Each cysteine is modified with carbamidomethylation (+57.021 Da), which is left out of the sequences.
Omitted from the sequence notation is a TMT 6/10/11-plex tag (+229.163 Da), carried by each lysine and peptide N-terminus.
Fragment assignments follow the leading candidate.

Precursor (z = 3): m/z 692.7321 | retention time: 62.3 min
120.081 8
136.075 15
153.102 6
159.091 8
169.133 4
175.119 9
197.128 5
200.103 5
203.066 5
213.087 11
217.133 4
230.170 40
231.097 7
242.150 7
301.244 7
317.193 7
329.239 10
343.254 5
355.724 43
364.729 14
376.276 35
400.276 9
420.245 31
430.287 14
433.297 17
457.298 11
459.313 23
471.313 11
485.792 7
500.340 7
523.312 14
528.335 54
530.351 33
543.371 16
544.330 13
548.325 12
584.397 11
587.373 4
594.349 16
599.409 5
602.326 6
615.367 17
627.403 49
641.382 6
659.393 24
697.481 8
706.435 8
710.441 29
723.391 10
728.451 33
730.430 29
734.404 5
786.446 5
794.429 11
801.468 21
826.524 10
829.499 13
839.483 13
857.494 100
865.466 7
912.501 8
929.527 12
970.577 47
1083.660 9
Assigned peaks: y1 +K at 376.276, y2 +M[+15.9949] at 523.312, y3 +A at 594.349, y4 +E at 723.391, y5 +A at 794.429, y6 +A at 865.466, b1 +V at 329.239, b2 +A at 400.276, b3 +G at 457.298, b4 +A at 528.335, b5 +V at 627.403, b6 +T at 728.451, b7 +E at 857.494, b8 +L at 970.577, b9 +I at 1083.660, y2-CH4SO at 459.313, y3-CH4SO at 530.351, y4-CH4SO at 659.393, y5-CH4SO at 730.430, y6-CH4SO at 801.468, y7-CH4SO at 929.527, b6-H2O at 710.441, b7-H2O at 839.483, a1 at 301.244, a4 at 500.340, a5 at 599.409, a7 at 829.499, int QA at 200.103, int TE-H2O at 213.087, int TE at 231.097, int IQ at 242.150, cleaved tag at 230.170
What it could be:
* VAGAVTELIQAAEAM[+15.9949]K [99%]
Precursor error: +2.0 ppm
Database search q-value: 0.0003
Precursor neutral mass: 2075.174 Da
Order not fixed by the main ion series: none

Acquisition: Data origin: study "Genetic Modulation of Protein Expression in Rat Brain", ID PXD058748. The biological material was derived from Rattus norvegicus. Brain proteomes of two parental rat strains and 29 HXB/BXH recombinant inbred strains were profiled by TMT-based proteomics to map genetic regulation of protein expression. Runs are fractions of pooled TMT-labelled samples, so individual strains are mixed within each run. Experimental condition: material: whole brain. Digestion of the proteins employed trypsin. Acquired on Orbitrap Fusion with HCD.